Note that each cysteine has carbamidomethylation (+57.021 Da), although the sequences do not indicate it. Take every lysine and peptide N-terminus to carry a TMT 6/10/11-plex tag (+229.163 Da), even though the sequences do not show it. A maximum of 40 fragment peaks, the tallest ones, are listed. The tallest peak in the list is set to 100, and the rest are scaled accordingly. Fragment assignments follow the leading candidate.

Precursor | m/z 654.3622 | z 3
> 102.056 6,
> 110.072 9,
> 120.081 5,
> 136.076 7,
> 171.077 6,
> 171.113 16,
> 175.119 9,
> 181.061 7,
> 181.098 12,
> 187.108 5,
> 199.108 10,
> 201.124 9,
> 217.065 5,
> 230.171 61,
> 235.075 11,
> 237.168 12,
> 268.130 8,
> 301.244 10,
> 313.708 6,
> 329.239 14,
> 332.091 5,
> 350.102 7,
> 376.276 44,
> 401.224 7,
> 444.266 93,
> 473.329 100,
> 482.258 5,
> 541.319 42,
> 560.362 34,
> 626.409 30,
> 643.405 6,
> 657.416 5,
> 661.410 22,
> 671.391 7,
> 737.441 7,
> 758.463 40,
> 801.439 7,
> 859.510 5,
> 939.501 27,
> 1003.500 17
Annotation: y1 +K at 376.276 | y2 +P at 473.329 | y2++ at 237.168 | y3 +S at 560.362 | y4 +T at 661.410 | y5 +P at 758.463 | y6 +T at 859.510 | b1 +V at 329.239 | b2 +D at 444.266 | b3 +P at 541.319 | b5 +IM[Oxidation] at 801.439 | b7 +SD at 1003.500 | y4-H2O at 643.405 | b5-CH4SO at 737.441 | b7-CH4SO at 939.501 | a1 at 301.244 | int TP-CO at 171.113 | int TP-H2O at 181.098 | int TP at 199.108 | int VT at 201.124 | int M[Oxidation]S-H2O at 217.065 | int M[Oxidation]S at 235.075 | int M[Oxidation]SD-H2O at 332.091 | int M[Oxidation]SD at 350.102 | intact tag at 230.171
Match: VDPIM[Oxidation]SDVTPTSPK
P(correct): 0.99
Molecular formula: C80[13C]8H147N17[15N]2O28S
Precursor error: +2.8 ppm
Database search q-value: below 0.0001
Protein: Nascent polypeptide-associated complex subunit alpha, muscle-specific form (Naca, P70670)
Taxon: Mus musculus
Neutral mass: 1960.065 Da
Order not shown by the fragments: I4-M5, S6-D7

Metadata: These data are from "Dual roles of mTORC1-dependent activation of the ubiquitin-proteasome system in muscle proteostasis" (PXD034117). The material is from Mus musculus. Recorded for this sample: material: skeletal muscle. For digestion, trypsin was used. Instrument: Q Exactive HF.